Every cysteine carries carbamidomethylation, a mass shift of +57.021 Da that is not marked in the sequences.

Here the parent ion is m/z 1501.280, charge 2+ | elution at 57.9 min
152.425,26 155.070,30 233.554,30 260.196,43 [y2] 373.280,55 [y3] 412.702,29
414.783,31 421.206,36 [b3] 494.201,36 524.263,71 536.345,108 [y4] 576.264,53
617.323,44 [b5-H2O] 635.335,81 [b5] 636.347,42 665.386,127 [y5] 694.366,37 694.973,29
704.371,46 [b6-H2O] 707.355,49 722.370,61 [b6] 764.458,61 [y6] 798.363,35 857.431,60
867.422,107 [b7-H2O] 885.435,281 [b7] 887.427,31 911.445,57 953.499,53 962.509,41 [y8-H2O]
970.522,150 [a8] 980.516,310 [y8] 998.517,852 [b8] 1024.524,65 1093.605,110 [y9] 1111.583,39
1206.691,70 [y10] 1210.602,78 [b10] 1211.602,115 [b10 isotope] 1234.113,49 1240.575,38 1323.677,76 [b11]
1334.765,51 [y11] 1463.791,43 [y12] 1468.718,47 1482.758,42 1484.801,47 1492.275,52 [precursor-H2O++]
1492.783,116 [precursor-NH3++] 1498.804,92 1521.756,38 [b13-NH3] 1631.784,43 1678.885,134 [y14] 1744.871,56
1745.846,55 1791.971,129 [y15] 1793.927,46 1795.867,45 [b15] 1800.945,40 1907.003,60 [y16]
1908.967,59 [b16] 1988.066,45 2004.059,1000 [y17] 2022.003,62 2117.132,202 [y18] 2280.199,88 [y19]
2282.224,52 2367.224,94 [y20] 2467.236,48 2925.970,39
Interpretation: KYETLSYLPDLSQEQLLSEVEYLLK - high, 99%
Mods: none; Calculated monoisotopic mass: 3000.5583 Da; Bonds covered: 18 of 24; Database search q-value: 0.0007; Measured neutral mass: 3000.545 Da; Order not shown by the fragments: K1-E3, T4-L5, S12-Q13, S18-E19, L24-K25

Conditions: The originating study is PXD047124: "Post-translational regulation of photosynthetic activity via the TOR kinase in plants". The sample is from Nicotiana benthamiana. Sample conditions: material: leaf; treatment: AZD-8055 (TOR inhibitor); dose: 10 µM. Enzyme: trypsin. Acquisition: HCD on Q Exactive.